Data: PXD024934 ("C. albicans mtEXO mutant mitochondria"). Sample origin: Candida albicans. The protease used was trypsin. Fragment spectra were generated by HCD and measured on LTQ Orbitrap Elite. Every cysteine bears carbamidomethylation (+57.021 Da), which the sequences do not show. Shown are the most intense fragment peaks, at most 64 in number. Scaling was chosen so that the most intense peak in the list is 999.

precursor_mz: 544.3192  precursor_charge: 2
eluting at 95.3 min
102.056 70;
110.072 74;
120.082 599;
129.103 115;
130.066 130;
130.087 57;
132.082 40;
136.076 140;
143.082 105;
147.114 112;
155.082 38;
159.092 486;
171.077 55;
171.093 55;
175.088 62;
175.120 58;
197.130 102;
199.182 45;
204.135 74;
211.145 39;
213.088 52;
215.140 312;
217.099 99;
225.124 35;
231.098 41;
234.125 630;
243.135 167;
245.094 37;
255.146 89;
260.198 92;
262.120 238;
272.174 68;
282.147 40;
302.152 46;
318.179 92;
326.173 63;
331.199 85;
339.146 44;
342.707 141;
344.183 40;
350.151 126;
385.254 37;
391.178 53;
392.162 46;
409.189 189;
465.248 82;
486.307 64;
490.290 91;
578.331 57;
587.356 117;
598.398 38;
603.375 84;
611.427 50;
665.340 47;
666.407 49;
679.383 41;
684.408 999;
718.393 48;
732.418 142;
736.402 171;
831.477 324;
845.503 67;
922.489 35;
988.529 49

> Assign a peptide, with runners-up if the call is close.
ELIEITELK
How sure: 99%
Could also be: none in contention

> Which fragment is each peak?
102.056 a1 | 129.103 y1-H2O | 130.087 y1-NH3 | 147.114 y1 | 215.140 a2 | 225.124 b2-H2O | 243.135 b2 | 260.198 y2 | 490.290 y4 | 603.375 y5 | 732.418 y6 | 845.503 y7

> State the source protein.
Phospholipase (PLD1, A0A1D8PF62), residues 446 to 454.

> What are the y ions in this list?
y1, y2, y4, y5, y6 and y7.

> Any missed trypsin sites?
None.

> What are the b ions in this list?
b2.